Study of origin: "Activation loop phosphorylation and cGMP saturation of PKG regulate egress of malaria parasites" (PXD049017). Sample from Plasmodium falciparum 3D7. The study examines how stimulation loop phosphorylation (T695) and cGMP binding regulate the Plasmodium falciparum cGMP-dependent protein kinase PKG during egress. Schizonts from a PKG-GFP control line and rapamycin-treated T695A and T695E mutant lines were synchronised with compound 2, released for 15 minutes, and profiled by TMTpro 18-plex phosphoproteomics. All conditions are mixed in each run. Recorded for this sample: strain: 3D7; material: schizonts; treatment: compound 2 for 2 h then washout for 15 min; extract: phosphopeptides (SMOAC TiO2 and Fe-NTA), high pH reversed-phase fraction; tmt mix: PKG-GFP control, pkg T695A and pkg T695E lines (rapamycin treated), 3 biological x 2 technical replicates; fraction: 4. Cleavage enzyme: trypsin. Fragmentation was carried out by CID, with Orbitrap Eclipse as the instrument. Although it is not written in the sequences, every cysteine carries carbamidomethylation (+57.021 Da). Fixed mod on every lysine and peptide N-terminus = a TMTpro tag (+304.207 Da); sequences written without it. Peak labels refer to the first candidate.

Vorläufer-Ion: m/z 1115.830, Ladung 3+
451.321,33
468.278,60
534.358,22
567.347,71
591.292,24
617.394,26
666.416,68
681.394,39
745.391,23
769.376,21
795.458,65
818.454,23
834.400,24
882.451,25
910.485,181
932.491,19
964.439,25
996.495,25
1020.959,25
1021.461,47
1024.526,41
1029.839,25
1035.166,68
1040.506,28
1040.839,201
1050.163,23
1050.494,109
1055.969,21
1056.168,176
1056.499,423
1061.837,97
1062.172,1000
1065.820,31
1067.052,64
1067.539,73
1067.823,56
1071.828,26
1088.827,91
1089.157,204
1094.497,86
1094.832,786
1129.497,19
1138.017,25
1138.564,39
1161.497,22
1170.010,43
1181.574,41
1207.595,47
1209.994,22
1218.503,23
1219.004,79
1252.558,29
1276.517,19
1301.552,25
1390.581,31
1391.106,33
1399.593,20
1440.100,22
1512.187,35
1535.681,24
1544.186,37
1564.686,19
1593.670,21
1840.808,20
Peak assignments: 910.485 = b(5) | 1094.497 = precursor-CH4SO+++ | 1067.539 = y(6) | 567.347 = b(2) | 666.416 = b(3) | 795.458 = b(4) | 468.278 = b(1) | 1207.595 = b(8)-H3PO4 | 1021.461 = y(14)++ M+1 | 1024.526 = b(6) | 1181.574 = y(7) | 681.394 = y(3)-CH4SO | 1138.564 = b(7) | 451.321 = y(1) | 996.495 = y(5) | 882.451 = y(4) | 1020.959 = y(14)++ | 591.292 = y(7)++ | 818.454 = y(4)-CH4SO | 745.391 = y(3) | 1218.503 = y(17)++ | 1209.994 = y(17)-NH3++ | 534.358 = y(2)-CH4SO | 769.376 = y(10)++ | 932.491 = y(5)-CH4SO
First choice: YVVEDNNS[Phospho]NMEEEQVNANHM[Oxidation]M[Oxidation]K
Confidence: 99%
Other candidates: n/a
Modifications: phosphorylation on S8, oxidation on M20 and oxidation on M21; Calculated mass: 3344.4646 Da; Intensity explained: 22%; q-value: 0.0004; Neutral mass: 3344.468 Da